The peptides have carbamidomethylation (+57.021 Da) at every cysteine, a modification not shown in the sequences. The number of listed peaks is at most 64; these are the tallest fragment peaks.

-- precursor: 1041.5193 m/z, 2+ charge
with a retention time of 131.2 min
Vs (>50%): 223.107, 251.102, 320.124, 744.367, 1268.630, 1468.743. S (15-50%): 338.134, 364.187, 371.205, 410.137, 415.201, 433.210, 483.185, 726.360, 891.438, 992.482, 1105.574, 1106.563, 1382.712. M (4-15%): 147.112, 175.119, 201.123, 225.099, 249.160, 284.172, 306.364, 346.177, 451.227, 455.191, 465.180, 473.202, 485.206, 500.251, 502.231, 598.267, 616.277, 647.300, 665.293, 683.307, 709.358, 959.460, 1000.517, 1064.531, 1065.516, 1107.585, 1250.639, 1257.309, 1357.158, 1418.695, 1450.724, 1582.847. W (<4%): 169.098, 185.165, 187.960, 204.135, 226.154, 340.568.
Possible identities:
- SYSYISLYLTFPFESHK (0.99)
Modifications: none
Precursor mass error: +4.5 ppm
Matched intensity: 70%
Protein: Transporter (B9G79_10295, A0A1Z3N8Y2)
Residues: 184-200
Protein's organism: Bdellovibrio bacteriovorus
Neutral mass: 2081.024 Da
Residues whose order the peaks leave open: S1-Y2, Y4-I5, S6-L7, P12-F13
Peak annotations:
- y(1), 147.112
- internal-IS, 201.123
- a(2), 223.107
- internal-SH, 225.099
- b(2), 251.102
- y(2), 284.172
- b(3)-H2O, 320.124
- b(3), 338.134
- internal-TFP, 346.177
- internal-SYI, 364.187
- y(3), 371.205
- b(4)-H2O, 483.185
- y(4), 500.251
- b(6)-H2O, 683.307
- y(6)-H2O, 726.360
- y(6), 744.367
- y(7), 891.438
- b(8)-H2O, 959.460
- y(8), 992.482
- y(9), 1105.574
- y(10)-H2O, 1250.639
- y(10), 1268.630
- y(12)-H2O, 1450.724
- y(12), 1468.743

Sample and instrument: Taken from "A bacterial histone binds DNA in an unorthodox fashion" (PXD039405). Sample conditions: organism: Bdellovibrio bacteriovorus; material: cells; extract: whole cell extract; method: Q Exactive, HCD, 120 min gradient. The digest was prepared with trypsin. The method of fragmentation was HCD.